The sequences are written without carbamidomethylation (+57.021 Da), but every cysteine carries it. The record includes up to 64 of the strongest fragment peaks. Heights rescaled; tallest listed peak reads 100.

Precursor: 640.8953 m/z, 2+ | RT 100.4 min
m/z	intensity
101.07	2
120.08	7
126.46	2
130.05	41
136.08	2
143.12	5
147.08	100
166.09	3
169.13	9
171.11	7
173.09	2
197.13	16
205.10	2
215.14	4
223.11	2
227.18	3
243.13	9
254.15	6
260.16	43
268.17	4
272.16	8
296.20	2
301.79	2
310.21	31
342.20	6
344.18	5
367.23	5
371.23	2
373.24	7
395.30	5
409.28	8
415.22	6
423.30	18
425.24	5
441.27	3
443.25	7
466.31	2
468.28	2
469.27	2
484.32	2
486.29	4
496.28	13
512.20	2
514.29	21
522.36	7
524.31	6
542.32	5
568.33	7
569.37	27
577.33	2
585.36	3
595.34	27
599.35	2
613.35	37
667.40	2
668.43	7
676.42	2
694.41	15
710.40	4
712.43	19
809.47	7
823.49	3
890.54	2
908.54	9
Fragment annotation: 147.08 y1 | 260.16 y2 | 130.05 y1-17 | 613.35 b6 | 310.21 internal-PVL | 569.37 y5 | 595.34 b6-18 | 514.29 b5 | 712.43 b7 | 423.30 internal-PVLL | 197.13 internal-VP | 694.41 b7-18 | 496.28 b5-18 | 908.54 b9 | 243.13 y2-17 | 169.13 internal-VP-28 | 272.16 b3 | 171.11 b2 | 373.24 y3 | 443.25 internal-TLEV | 809.47 b8 | 668.43 y6 | 254.15 b3-18 | 342.20 internal-LEV | 415.22 internal-ATLE | 367.23 b4-18 | 425.24 internal-EVVP | 143.12 a2 | 344.18 internal-TLE | 486.29 a5 | 215.14 internal-TL | 227.18 internal-LL | 441.27 internal-LEVV | 585.36 a6 | 296.20 internal-VVP | 101.07 immonium Q | 173.09 internal-AT
Likeliest peptide: VATLEVVPVLLQ
Match confidence: 99%
Competing matches: nothing close
Mods: none
Precursor error: +0.7 ppm
Matched intensity: 85%
Bond coverage: 9 of 11
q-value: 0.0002
From protein: Importin-95 (SMACR_05454, A0A8S8ZI08)
Neutral mass: 1279.776 Da
Cleavage: one end was not made by the enzyme
Residues the ladder does not order: V1-A2, L4-E5

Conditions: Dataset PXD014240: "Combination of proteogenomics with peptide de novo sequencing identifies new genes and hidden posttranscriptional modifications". Sample organism: Sordaria macrospora. The protein sample was treated with trypsin for digestion.